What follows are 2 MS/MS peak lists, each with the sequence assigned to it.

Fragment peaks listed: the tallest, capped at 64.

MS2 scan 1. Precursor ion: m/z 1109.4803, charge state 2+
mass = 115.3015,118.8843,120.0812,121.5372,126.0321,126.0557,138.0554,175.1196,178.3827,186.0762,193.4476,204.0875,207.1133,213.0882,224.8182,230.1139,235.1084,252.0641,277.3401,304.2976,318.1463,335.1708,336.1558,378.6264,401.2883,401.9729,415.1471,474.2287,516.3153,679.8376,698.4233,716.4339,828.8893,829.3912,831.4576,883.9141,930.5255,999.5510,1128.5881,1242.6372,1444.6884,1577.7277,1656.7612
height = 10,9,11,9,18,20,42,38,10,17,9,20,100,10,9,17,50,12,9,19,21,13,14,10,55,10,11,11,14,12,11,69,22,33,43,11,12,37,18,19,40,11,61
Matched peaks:
- y1, 175.12
- y3, 401.29
- y4, 516.32
- y6, 716.43
- y7, 831.46
- y8, 930.53
- b2, 235.11
- b3, 336.16
- y6-H2O, 698.42
- y9-H3PO4, 999.55
- y10-H3PO4, 1128.59
- y11-H3PO4, 1242.64
- y13-H3PO4, 1444.69
- y15-H3PO4, 1656.76
- y15-H3PO4++, 828.89
- b3-H2O, 318.15
- a2, 207.11
- PD internal, 213.09
- TQ internal, 230.11
- PDSD internal, 415.15
- Imm-F, 120.08
- y15-H3PO4++ iso1, 829.39
Likeliest peptide: SFTQPDSDNES[+79.9663]VDSLDILR
Reliability: confident, 99%
Mods: phosphorylation on S11
Precursor error: -0.6 ppm
Bond coverage: 8 of 18

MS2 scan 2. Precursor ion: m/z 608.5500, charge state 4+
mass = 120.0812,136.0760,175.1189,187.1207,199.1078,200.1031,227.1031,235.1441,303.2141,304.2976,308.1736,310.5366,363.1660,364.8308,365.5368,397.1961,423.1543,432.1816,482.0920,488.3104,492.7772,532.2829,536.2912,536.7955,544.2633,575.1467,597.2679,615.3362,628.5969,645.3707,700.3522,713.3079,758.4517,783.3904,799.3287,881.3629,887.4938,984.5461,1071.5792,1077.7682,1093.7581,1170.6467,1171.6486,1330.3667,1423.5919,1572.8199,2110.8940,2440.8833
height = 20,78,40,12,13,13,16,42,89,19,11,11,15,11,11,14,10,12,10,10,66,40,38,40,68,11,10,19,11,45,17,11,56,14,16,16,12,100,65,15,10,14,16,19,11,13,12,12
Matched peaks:
- y1, 175.12
- y2, 303.21
- y4, 532.28
- y5, 645.37
- y6, 758.45
- y7, 887.49
- y8, 984.55
- y8++, 492.78
- y9, 1071.58
- y9++, 536.29
- y10, 1170.65
- b4-H3PO4, 397.20
- b5-H3PO4, 544.26
- b7-H3PO4, 700.35
- b8-H2O, 881.36
- PE-CO internal, 199.11
- AQ internal, 200.10
- PE internal, 227.10
- AQY internal, 363.17
- Imm-F, 120.08
- Imm-Y, 136.08
- y9++ iso1, 536.80
- y10 iso1, 1171.65
Likeliest peptide: GRNS[+79.9663]FVGTAQYVSPELLNDKR
Reliability: confident, 99%
Mods: phosphorylation on S4
Precursor error: +0.7 ppm
Bond coverage: 9 of 20
From protein: 3-phosphoinositide-dependent protein kinase 1 (A0A913Y867)
Residues: 199-219
Protein's organism: Exaiptasia diaphana

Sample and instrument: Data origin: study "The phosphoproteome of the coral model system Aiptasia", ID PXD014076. Sample from Exaiptasia diaphana. Conditions of this sample: material: whole anemones; extract: TiO2 phosphopeptide enrichment after high pH fractionation. Protease: trypsin. Peptide fragmentation: HCD.